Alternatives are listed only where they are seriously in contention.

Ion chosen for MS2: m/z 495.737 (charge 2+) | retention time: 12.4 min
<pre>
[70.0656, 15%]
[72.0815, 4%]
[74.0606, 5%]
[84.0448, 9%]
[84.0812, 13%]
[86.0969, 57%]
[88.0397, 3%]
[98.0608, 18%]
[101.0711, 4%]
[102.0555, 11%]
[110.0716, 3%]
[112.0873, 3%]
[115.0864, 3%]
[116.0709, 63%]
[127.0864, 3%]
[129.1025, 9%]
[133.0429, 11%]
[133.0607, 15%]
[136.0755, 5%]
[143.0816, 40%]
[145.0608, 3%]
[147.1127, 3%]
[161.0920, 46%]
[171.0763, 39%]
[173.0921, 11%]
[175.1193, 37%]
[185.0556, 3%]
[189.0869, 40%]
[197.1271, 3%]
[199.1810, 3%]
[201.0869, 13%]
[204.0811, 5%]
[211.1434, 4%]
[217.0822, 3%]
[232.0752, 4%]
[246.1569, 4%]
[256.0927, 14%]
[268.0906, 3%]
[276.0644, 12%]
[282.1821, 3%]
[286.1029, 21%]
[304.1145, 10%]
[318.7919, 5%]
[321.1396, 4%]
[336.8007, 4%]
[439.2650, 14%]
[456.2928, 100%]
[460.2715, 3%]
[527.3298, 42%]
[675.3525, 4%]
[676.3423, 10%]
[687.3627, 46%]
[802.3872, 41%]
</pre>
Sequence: STDC[Carbamidomethyl]APLAR
Estimated confidence: 99%
Formula: C39H67N13O15S; Protein match: Scm-like with four MBT domains protein 1 (SFMBT1, Q9UHJ3); Position in protein: 807-815; Measured neutral mass: 989.459 Da
Peak identities: y4 = 456.2928, immonium L/I = 86.0969, a2 = 161.0920, y6 = 687.3627, y5 = 527.3298, y7 = 802.3872, b2 = 189.0869, b2-18 = 171.0763, y1 = 175.1193, b3-18 = 286.1029, immonium P = 70.0656, y4-17 = 439.2650, DC[Carbamidomethyl] internal = 276.0644, immonium C(cam) = 133.0429, b3 = 304.1145, C[Carbamidomethyl]A-28 internal = 204.0811, immonium T = 74.0606, C[Carbamidomethyl]A internal = 232.0752, y2 = 246.1569, PL internal = 211.1434, APL internal = 282.1821, TD internal = 217.0822, immonium D = 88.0397, immonium R-17 = 112.0873

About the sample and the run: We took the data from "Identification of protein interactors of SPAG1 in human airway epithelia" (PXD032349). The sample was sourced from Homo sapiens. The digestion used trypsin. MS instrument: Q Exactive HF | fragmentation: HCD.